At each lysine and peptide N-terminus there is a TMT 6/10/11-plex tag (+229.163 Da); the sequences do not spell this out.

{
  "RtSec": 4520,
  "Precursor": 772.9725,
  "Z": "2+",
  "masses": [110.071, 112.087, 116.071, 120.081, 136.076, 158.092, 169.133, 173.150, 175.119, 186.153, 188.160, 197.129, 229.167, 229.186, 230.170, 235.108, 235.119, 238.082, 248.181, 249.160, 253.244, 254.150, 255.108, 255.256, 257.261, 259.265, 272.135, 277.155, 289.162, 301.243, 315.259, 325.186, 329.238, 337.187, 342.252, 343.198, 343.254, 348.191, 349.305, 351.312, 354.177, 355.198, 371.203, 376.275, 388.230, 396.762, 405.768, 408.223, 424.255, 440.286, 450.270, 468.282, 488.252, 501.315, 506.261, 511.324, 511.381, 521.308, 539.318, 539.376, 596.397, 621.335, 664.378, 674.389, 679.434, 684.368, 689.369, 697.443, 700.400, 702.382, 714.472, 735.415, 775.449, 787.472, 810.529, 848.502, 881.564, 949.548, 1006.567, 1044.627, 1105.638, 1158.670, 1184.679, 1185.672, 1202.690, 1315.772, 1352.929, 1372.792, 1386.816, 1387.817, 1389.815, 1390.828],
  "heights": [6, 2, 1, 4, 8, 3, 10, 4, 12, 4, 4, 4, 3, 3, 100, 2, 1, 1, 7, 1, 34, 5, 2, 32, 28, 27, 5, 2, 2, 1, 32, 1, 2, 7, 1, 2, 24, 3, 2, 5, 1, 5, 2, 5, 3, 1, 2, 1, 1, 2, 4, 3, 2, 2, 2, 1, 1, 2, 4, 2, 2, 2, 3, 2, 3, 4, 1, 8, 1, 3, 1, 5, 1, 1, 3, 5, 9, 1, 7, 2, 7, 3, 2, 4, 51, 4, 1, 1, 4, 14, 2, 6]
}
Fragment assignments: immonium R-17 = 112.087; immonium Y = 136.076; y_1-17 = 158.092; y_1 = 175.119; intact tag = 230.170; int. PVG = 254.150; y_2-17 = 272.135; y_2 = 289.162; a_1 = 315.259; int. GTIA = 343.198; b_1 = 343.254; int. IAY = 348.191; int. PVGT = 355.198; y_3-17 = 371.203; y_3 = 388.230; int. PVGTI = 468.282; y_4 = 501.315; a_3 = 511.381; int. PVGTIA = 539.318; b_3 = 539.376; b_4 = 596.397; y_5 = 664.378; b_5-18 = 679.434; b_5 = 697.443; y_6 = 735.415; b_6 = 810.529; y_7 = 848.502; b_7 = 881.564; y_8 = 949.548; y_9 = 1006.567; b_8 = 1044.627; y_10 = 1105.638; y_11-18 = 1184.679; y_11-17 = 1185.672; y_11 = 1202.690
Likeliest peptide: LPVGTIAYLVNR
Conf.: secure, 99%
Mods: only the fixed ones
Molecular formula: C69[13C]4H122N17[15N]O18
Precursor mass error: +1.0 ppm
Backbone bonds with an ion: 11 of 11
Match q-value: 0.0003
Taxon: Pisum sativum

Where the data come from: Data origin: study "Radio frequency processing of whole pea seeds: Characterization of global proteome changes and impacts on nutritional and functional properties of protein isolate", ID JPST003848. The specimen is from Lathyrus oleraceus subsp. oleraceus. Protein digestion was performed with trypsin. MS/MS acquired on Q Exactive.